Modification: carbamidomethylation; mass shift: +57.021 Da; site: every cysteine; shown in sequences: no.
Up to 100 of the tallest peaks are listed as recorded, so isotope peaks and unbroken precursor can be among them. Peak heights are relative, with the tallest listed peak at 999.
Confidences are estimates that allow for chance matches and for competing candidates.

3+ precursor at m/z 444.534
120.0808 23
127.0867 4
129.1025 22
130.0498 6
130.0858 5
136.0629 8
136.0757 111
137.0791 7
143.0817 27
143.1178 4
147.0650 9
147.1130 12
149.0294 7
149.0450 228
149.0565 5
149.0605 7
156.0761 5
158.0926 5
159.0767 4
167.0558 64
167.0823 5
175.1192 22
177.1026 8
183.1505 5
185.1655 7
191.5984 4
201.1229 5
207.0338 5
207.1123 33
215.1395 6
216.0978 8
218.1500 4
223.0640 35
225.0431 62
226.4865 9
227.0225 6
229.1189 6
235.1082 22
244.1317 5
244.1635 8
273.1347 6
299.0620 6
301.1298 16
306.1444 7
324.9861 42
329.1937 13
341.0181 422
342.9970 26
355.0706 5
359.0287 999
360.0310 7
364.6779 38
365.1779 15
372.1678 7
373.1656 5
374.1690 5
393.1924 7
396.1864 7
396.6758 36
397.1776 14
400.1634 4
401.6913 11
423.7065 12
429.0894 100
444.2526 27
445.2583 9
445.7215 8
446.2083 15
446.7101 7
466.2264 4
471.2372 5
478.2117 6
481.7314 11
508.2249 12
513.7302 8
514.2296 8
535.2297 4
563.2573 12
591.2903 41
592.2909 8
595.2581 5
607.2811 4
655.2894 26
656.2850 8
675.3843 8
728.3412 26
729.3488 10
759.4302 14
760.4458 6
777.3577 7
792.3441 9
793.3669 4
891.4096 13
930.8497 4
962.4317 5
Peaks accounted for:
120.08 → immonium F
136.08 → immonium Y
137.08 → immonium Y 13C
143.08 → b2
158.09 → y1-NH3
175.12 → y1
306.14 → b3
329.19 → y3-CH4SO
364.68 → y6-CH4SO++
365.18 → y6-CH4SO++ 13C
393.19 → y3
396.68 → y6++
397.18 → y9+++
446.21 → y7-CH4SO++
446.71 → y7-CH4SO++ 13C
478.21 → y7++
481.73 → y8-CH4SO++
508.22 → y4
513.73 → y8++
514.23 → y8++ 13C
563.26 → y9-CH4SO++
591.29 → y5-CH4SO
592.29 → y5-CH4SO 13C
595.26 → y9++
655.29 → y5
792.34 → y6
891.41 → y7-CH4SO
Possible peptides:
- AAYAYHFDAM[Oxidation]R (prob. 90%)
Elemental formula: C60H82N16O17S
Monoisotopic mass: 1330.5765 Da
Matched intensity: 17%
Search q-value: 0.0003

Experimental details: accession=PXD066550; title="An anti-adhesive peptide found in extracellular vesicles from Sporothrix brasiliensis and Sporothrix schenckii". Sample origin: Sporothrix sp. Enzyme: trypsin. Spectra were recorded on Orbitrap Exploris 480 using HCD fragmentation.